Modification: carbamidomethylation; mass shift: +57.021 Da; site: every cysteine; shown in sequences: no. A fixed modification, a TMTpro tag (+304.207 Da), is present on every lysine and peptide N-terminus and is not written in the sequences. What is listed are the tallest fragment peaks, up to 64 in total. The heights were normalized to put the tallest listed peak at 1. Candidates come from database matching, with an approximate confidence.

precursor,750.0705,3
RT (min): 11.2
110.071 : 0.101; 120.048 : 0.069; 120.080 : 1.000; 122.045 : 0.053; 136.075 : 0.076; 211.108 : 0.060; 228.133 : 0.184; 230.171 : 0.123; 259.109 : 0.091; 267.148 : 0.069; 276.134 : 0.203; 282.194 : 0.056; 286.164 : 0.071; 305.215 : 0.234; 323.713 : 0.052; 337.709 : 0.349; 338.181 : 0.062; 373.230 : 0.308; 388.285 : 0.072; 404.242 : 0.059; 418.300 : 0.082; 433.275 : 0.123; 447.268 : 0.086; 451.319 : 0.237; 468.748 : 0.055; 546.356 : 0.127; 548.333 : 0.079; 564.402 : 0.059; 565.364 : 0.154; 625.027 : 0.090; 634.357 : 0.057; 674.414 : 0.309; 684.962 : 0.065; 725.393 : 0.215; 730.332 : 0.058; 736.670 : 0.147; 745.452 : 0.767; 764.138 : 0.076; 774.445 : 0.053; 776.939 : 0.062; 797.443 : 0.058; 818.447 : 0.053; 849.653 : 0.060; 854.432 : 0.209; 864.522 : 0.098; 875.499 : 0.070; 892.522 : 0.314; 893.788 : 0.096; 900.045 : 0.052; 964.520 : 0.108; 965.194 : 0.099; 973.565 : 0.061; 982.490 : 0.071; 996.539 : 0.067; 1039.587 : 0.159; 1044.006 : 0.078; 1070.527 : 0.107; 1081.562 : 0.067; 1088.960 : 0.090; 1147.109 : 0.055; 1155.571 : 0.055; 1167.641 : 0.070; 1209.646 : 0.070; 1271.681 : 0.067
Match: AGLQAFFQVQECNK [confident, 99%]
Mods: only the fixed ones
Elemental formula: C88[13C]14H160N22[15N]4O28S
Calculated mass: 2247.1967 Da
Bonds covered: 12 of 13
Species: Homo sapiens
Precursor neutral mass: 2247.190 Da
Labelled peaks: {"451.319": "y1", "565.364": "y2", "725.393": "y3", "854.432": "y4", "982.490": "y5", "1081.562": "y6", "433.275": "b2", "546.356": "b3", "674.414": "b4", "745.452": "b5", "892.522": "b6", "1039.587": "b7", "1167.641": "b8", "548.333": "y2-NH3", "875.499": "b6-NH3", "864.522": "a6", "228.133": "internal QV", "276.134": "internal FQ", "120.080": "imm. F", "305.215": "tag ion"}

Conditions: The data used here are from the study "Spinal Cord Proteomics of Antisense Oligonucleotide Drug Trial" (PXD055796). Sample species: Homo sapiens. Sample conditions: run type: fraction series; material: spinal cord tissue; extract: high-pH reversed-phase peptide fraction; fraction: 23. Digestion of the proteins employed trypsin. Acquisition details: instrument Orbitrap Astral, fragmentation HCD.